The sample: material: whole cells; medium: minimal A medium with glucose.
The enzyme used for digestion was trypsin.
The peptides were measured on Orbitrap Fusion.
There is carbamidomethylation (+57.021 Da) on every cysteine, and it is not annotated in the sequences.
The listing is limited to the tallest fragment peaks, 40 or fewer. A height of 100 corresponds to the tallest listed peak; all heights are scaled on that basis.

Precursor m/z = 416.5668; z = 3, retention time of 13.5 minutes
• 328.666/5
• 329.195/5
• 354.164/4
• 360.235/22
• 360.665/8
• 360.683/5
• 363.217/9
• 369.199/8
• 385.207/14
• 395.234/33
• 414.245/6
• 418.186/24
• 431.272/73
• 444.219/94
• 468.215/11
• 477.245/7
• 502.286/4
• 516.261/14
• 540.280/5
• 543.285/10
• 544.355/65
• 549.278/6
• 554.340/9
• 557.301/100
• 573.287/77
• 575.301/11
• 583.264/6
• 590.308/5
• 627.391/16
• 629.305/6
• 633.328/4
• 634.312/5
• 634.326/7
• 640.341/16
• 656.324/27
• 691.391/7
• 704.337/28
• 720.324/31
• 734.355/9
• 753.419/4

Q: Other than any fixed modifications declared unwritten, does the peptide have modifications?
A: Yep: oxidation on M6.

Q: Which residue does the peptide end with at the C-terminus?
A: R, that is, arginine.

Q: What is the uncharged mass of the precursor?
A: Neutral mass: 1246.679 Da; formula: (m/z − 1.00728) × 3.

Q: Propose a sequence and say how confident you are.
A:
1. RATDLM[Oxidation]LAGKR [0.99]

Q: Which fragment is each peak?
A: b3+ 329.195 | y3+ 360.235 | parent-CH4SO+++ 395.234 | y4-NH3+ 414.245 | y4+ 431.272 | b4+ 444.219 | b5-NH3+ 540.280 | y5+ 544.355 | b5+ 557.301 | y6-CH4SO+ 627.391 | b6-CH4SO+ 640.341 | y6+ 691.391 | b6+ 704.337 | b7-CH4SO+ 753.419

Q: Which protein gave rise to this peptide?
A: Adenosylhomocysteinase (ahcY, A0ABY0L747, Flavobacterium anhuiense), residues 211 to 221.

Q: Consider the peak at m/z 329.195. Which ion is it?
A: Identity of m/z 329.195: b3+ - the first 3 residues (RAT), charge 1+.

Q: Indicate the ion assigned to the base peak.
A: m/z 557.301 is b5+: the first 5 residues (RATDL), charge 1+.

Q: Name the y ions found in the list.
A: y3, y4, y5 and y6.